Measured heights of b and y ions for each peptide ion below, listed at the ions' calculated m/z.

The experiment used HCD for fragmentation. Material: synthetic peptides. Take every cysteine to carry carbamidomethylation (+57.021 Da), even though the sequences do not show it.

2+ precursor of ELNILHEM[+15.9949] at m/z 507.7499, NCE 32
Peak: 166.053, Intensity: 0.250 y1
Peak: 243.134, Intensity: 0.160 b2
Peak: 295.096, Intensity: 0.200 y2
Peak: 329.665, Intensity: 0.030 y5 2+
Peak: 357.177, Intensity: 0.120 b3
Peak: 432.155, Intensity: 0.890 y3
Peak: 545.239, Intensity: 1.000 y4
Peak: 658.323, Intensity: 0.320 y5
Peak: 772.366, Intensity: 0.570 y6
Peak: 885.450, Intensity: 0.050 y7

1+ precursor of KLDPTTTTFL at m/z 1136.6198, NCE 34
Peak: 242.186, Intensity: 0.080 b2
Peak: 279.170, Intensity: 0.190 y2
Peak: 357.213, Intensity: 1.000 b3
Peak: 380.218, Intensity: 0.070 y3
Peak: 454.266, Intensity: 0.070 b4
Peak: 481.266, Intensity: 0.050 y4
Peak: 555.314, Intensity: 0.380 b5
Peak: 582.313, Intensity: 0.060 y5
Peak: 656.361, Intensity: 0.410 b6
Peak: 683.361, Intensity: 0.010 y6
Peak: 757.409, Intensity: 0.450 b7
Peak: 780.414, Intensity: 0.900 y7
Peak: 858.457, Intensity: 0.390 b8
Peak: 895.441, Intensity: 0.040 y8
Peak: 1005.525, Intensity: 0.340 b9

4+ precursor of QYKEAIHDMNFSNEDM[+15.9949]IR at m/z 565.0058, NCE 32
Peak: 175.119, Intensity: 0.390 y1
Peak: 288.203, Intensity: 0.260 y2
Peak: 292.129, Intensity: 0.070 b2
Peak: 435.238, Intensity: 0.360 y3
Peak: 493.241, Intensity: 0.140 b8 2+
Peak: 549.267, Intensity: 0.040 b4
Peak: 550.265, Intensity: 0.820 y4
Peak: 558.761, Intensity: 0.180 b9 2+
Peak: 615.782, Intensity: 1.000 b10 2+
Peak: 620.304, Intensity: 0.050 b5
Peak: 679.308, Intensity: 0.500 y5
Peak: 689.316, Intensity: 0.280 b11 2+
Peak: 732.832, Intensity: 0.080 b12 2+
Peak: 789.854, Intensity: 0.050 b13 2+
Peak: 793.351, Intensity: 0.570 y6
Peak: 870.447, Intensity: 0.160 b7
Peak: 880.383, Intensity: 0.090 y7

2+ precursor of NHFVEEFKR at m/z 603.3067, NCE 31
Peak: 175.119, Intensity: 0.440 y1
Peak: 252.109, Intensity: 1.000 b2
Peak: 399.178, Intensity: 0.310 b3
Peak: 450.282, Intensity: 0.080 y3
Peak: 498.246, Intensity: 0.040 b4
Peak: 546.285, Intensity: 0.360 y8 2+
Peak: 579.325, Intensity: 0.110 y4
Peak: 708.367, Intensity: 0.250 y5
Peak: 807.436, Intensity: 0.540 y6
Peak: 954.504, Intensity: 0.960 y7

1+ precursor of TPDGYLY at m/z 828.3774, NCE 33
Peak: 182.081, Intensity: 0.180 y1
Peak: 199.108, Intensity: 0.240 b2
Peak: 295.165, Intensity: 0.180 y2
Peak: 314.135, Intensity: 0.420 b3
Peak: 371.156, Intensity: 1.000 b4
Peak: 534.219, Intensity: 0.950 b5
Peak: 647.304, Intensity: 0.250 b6
Peak: 727.330, Intensity: 0.190 y6

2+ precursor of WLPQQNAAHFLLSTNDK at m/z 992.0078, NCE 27
Peak: 262.140, Intensity: 0.010 y2
Peak: 300.171, Intensity: 0.030 b2
Peak: 376.183, Intensity: 0.020 y3
Peak: 477.230, Intensity: 0.020 y4
Peak: 564.262, Intensity: 0.070 y5
Peak: 677.346, Intensity: 0.040 y6
Peak: 729.870, Intensity: 0.020 y13 2+
Peak: 790.430, Intensity: 0.020 y7
Peak: 842.426, Intensity: 1.000 y15 2+
Peak: 898.968, Intensity: 0.040 y16 2+
Peak: 937.499, Intensity: 0.030 y8
Peak: 1046.517, Intensity: 0.010 b9
Peak: 1074.558, Intensity: 0.040 y9
Peak: 1145.595, Intensity: 0.030 y10
Peak: 1216.632, Intensity: 0.020 y11
Peak: 1306.669, Intensity: 0.010 b11
Peak: 1330.675, Intensity: 0.030 y12
Peak: 1419.753, Intensity: 0.020 b12
Peak: 1458.734, Intensity: 0.020 y13
Peak: 1683.845, Intensity: 0.050 y15

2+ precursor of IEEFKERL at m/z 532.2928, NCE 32
Peak: 132.102, Intensity: 0.070 y1
Peak: 243.134, Intensity: 0.230 b2
Peak: 273.174, Intensity: 0.020 y4 2+
Peak: 288.203, Intensity: 0.120 y2
Peak: 346.708, Intensity: 0.200 y5 2+
Peak: 372.177, Intensity: 0.060 b3
Peak: 411.229, Intensity: 0.160 y6 2+
Peak: 417.246, Intensity: 0.260 y3
Peak: 466.745, Intensity: 0.320 b7 2+
Peak: 475.751, Intensity: 0.110 y7 2+
Peak: 545.341, Intensity: 0.440 y4
Peak: 692.409, Intensity: 0.700 y5
Peak: 821.452, Intensity: 1.000 y6